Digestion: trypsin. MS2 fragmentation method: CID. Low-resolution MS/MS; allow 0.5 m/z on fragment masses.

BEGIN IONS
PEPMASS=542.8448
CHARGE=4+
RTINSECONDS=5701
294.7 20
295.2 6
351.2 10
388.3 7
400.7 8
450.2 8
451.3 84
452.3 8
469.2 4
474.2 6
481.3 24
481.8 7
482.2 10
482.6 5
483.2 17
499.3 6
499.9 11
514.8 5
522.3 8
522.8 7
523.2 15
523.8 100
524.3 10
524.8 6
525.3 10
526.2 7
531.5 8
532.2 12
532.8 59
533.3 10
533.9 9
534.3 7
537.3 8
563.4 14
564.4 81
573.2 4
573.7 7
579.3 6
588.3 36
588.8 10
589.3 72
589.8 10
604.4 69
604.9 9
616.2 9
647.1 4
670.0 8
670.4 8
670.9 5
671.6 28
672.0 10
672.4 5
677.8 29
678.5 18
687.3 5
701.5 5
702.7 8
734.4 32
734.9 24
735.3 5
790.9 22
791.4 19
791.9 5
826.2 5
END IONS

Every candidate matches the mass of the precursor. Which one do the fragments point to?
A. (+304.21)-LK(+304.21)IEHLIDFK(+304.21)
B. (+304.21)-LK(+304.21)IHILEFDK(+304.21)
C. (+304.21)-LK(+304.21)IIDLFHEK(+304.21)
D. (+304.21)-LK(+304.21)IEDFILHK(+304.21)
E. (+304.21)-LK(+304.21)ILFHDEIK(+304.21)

D fits best. Matches (b and y ions) = 6 for A, 3 for B, 3 for C, 12 for D and 4 for E.

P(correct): 98%
Peaks accounted for: y1 at 451.3; y1 isotope at 452.3; y5^2 at 481.3; y2 at 588.3; b5^2 at 604.4; b6^2 at 677.8; y3 at 701.5; b7^2 at 734.4; b8^2 at 790.9